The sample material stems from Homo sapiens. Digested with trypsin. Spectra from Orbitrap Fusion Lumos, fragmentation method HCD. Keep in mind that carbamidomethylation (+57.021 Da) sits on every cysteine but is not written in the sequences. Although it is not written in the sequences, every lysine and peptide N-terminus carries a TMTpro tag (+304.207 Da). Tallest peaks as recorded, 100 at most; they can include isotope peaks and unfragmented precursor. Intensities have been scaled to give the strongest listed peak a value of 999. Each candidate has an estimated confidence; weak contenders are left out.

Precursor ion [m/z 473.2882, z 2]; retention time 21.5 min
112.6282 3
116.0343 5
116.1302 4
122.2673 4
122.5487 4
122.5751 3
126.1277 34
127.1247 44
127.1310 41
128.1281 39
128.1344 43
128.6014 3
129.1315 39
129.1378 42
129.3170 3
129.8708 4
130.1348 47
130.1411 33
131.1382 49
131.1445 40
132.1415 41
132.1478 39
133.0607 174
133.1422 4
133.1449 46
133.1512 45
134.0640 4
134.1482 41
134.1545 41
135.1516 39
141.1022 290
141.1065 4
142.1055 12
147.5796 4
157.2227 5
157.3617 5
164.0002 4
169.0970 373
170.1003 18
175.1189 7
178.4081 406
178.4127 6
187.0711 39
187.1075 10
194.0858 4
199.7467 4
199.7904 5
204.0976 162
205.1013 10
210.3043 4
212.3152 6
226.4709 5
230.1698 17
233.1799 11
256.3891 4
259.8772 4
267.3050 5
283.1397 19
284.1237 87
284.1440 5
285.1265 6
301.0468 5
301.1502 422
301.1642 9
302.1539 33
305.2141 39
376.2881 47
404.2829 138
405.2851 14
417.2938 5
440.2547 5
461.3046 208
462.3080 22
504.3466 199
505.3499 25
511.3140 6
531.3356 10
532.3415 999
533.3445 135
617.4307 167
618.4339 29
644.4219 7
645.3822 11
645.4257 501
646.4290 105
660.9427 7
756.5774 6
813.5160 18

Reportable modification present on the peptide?
No modifications to list.

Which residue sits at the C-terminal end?
N = asparagine.

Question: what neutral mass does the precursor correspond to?
M = (m/z − 1.00728) × 2 = 944.562 Da.

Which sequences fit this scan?
VGAIPAN - firm, 99%

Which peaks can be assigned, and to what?
532.34: b3+ | 645.43: b4+ | 301.15: y3+ | 169.10: int PA | 141.10: int PA-CO | 461.30: b2+ | 504.35: a3+ | 617.43: a4+ | 204.10: y2+ | 404.28: b1+ | 533.34: b3+ M+1 | 646.43: b4+ M+1 | 284.12: y3-NH3+ | 131.14: reporter | 130.13: reporter | 376.29: a1+ | 133.14: reporter | 133.15: reporter | 127.12: reporter | 128.13: reporter | 129.14: reporter | 132.14: reporter | 134.15: reporter | 127.13: reporter | 134.15: reporter | 131.14: reporter | 132.15: reporter | 128.13: reporter | 305.21: cleaved tag | 135.15: reporter | 187.07: y2-NH3+ | 129.13: reporter | 126.13: reporter | 130.14: reporter | 302.15: y3+ M+1 | 618.43: a4+ M+1 | 505.35: a3+ M+1 | 462.31: b2+ M+1 | 283.14: y3-H2O+ | 813.52: b6+ | 170.10: int PA M+1 | 405.29: b1+ M+1 | 142.11: int PA-CO M+1 | 205.10: y2+ M+1 | 285.13: y3-NH3+ M+1 | 284.14: y3-H2O+ M+1 | 116.03: y1-NH3+ | 133.14: reporter

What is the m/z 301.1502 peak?
m/z 301.1502 is assigned as y3+, that is, the last 3 residues (PAN), charge 1+.

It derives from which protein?
Talin-1 (TLN1, Q9Y490), residues 2376 to 2382.

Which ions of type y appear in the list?
y2 and y3.

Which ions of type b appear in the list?
b1, b2, b3, b4 and b6.